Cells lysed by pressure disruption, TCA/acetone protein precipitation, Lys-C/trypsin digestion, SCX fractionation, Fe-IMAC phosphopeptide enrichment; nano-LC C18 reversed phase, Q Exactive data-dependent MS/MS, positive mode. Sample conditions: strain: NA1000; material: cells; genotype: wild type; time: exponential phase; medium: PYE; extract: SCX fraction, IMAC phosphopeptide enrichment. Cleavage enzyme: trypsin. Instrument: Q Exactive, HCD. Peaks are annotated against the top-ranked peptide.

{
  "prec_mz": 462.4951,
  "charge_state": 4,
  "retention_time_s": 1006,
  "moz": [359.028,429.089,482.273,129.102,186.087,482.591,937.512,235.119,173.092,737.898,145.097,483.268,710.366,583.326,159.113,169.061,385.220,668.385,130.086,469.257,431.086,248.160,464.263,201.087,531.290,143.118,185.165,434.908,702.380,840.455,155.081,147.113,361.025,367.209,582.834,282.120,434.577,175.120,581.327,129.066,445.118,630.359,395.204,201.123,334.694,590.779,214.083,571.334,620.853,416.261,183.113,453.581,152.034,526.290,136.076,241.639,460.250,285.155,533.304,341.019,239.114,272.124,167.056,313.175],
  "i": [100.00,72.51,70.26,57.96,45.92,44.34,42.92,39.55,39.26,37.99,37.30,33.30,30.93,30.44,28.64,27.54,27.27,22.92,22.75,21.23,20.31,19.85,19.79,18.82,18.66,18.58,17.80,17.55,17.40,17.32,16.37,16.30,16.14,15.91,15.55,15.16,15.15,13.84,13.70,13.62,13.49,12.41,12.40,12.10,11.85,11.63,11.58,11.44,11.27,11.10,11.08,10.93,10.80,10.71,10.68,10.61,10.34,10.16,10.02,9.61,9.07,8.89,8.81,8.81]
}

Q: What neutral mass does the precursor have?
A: Multiplying (m/z − 1.00728) by 4 gives a neutral mass of 1845.951 Da.

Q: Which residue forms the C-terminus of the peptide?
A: That is lysine (K).

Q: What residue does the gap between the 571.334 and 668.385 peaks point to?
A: The observed gap, 97.051, agrees with the residue mass of proline (P), 97.053.

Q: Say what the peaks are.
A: 147.113 y1; 571.334 y5; 668.385 y6; 334.694 y6^2; 385.220 y7^2; 620.853 y11^2; 702.380 y12^2; 737.898 y13^2; 173.092 b2; 129.102 y1-H2O; 130.086 y1-NH3; 155.081 b2-H2O; 145.097 a2; 136.076 Y immonium

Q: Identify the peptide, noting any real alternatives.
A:
- TAAEAYARPFTPNGRPK 99%

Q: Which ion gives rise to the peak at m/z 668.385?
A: m/z 668.385 is due to y6, that is, the last 6 residues (PNGRPK), charge 1+.

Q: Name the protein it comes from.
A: Polysaccharide deacetylase cpaM (cpaM, A0A0H3CCI5), residues 166 to 182.

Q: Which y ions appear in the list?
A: y1, y5, y6, y7, y11, y12 and y13.